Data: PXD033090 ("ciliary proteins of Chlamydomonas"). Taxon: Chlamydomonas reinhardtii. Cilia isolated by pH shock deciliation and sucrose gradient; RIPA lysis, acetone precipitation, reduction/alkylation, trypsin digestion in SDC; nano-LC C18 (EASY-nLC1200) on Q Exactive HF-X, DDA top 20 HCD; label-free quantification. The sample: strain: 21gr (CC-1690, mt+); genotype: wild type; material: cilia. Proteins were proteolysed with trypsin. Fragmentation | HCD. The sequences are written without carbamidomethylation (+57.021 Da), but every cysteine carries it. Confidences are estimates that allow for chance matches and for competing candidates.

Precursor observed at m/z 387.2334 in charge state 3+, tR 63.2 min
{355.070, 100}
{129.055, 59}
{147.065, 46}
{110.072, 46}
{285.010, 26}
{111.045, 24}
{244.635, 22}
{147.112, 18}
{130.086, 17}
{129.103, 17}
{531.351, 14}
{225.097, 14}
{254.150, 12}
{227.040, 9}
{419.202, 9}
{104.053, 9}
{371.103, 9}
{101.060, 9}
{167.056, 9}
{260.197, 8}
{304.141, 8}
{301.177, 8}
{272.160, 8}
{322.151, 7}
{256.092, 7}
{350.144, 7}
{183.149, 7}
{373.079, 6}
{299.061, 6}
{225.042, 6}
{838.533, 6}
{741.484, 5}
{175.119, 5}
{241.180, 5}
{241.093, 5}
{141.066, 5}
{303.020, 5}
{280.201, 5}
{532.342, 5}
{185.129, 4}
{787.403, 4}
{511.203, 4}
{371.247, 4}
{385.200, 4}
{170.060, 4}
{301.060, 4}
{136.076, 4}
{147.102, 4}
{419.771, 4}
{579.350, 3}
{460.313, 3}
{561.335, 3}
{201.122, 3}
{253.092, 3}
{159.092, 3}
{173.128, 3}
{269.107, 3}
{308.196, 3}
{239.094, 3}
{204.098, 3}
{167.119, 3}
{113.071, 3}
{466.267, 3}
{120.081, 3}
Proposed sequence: PSHPPIASLLK
Confidence: 0.99
Modified residues: none
Monoisotopic mass: 1158.6761 Da
Mass error: +2.0 ppm
Intensity explained: 30%
Backbone bonds with an ion: 7 of 10
From protein: Dynein regulatory complex subunit 6 (DRC6, A8JHD7)
Residues: 215-225
Order not shown by the fragments: P1-H3, P5-I6
Peak annotations: 110.072 = imm(H); 129.103 = y1-H2O; 130.086 = y1-NH3; 147.112 = y1; 254.150 = internal-IAS-H2O; 260.197 = y2; 272.160 = internal-IAS; 304.141 = b3-H2O; 308.196 = internal-PPI; 322.151 = b3; 371.247 = y7++; 385.200 = b8-H2O++; 419.202 = b4; 419.771 = y8++; 460.313 = y4; 466.267 = internal-PPIAS; 531.351 = y5; 579.350 = internal-PPIASL; 741.484 = y7; 787.403 = b8; 838.533 = y8